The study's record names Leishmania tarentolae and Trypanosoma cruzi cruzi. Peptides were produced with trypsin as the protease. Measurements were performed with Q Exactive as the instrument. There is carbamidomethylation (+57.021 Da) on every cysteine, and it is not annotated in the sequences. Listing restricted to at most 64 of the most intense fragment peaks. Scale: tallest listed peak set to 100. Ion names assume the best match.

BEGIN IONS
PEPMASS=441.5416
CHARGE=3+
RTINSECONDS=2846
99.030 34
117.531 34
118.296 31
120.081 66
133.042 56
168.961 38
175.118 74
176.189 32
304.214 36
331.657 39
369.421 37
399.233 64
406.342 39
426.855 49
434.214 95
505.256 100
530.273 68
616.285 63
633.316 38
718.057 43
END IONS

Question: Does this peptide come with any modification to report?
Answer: Modifications to report: none.

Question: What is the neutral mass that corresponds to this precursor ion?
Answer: 1321.603 Da, calculated as (m/z − 1.00728) × 3.

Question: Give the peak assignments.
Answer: y_1 175.118; y_3 434.214; y_4 505.256; y_5 633.316; b_3 399.233; b_4 530.273; y_5-NH3 616.285; imm(C(cam)) 133.042

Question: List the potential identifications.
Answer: IREMCQAMQR
Conf.: 99%
Other candidates: none in contention

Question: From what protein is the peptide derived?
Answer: Uncharacterized protein (C3747_4g696, A0A2V2XQQ4, Trypanosoma cruzi), residues 273 to 282; the same sequence is also encoded elsewhere (other genes: 3).

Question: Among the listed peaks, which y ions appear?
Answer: y1, y3, y4 and y5.

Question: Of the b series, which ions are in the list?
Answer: b3 and b4.